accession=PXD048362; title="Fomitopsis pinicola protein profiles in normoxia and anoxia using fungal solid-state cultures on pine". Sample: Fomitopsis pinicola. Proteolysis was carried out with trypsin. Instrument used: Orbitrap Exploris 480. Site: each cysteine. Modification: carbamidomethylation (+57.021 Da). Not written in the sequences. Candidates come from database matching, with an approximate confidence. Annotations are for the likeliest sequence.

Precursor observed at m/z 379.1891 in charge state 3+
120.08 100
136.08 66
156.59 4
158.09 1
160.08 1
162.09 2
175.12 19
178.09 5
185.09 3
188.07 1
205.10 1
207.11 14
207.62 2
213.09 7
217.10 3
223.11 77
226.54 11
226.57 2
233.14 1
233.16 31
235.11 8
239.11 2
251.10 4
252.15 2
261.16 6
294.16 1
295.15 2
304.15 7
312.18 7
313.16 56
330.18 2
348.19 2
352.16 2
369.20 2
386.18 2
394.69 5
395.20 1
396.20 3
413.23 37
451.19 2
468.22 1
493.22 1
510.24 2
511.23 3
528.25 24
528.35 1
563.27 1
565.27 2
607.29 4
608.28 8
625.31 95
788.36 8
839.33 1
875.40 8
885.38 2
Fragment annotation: {"120.08": "imm. F", "136.08": "imm. Y", "156.59": "y2^2+", "158.09": "y1-17", "175.12": "y1", "185.09": "int(PD-28)", "207.11": "y3^2+", "207.62": "y3^2+ isotope", "213.09": "int(PD)", "217.10": "int(FS-18)", "223.11": "int(SY-28)", "233.16": "a2", "235.11": "int(FS)", "239.11": "int(TH)", "251.10": "int(SY)", "261.16": "b2", "295.15": "y2-17", "304.15": "y5-18^2+", "312.18": "y2", "313.16": "y5^2+", "330.18": "b3-18", "348.19": "b3", "386.18": "y6-17^2+", "394.69": "y6^2+", "396.20": "y3-17", "413.23": "y3", "451.19": "int(PDTH)", "510.24": "y4-18", "528.25": "y4", "607.29": "y5-18", "608.28": "y5-17", "625.31": "y5", "788.36": "y6", "875.40": "y7"}
Rank 1: LFSYPDTHR (confidence 0.99)
Modifications: none | Cleavages seen: 7 of 8 | Measured neutral mass: 1134.545 Da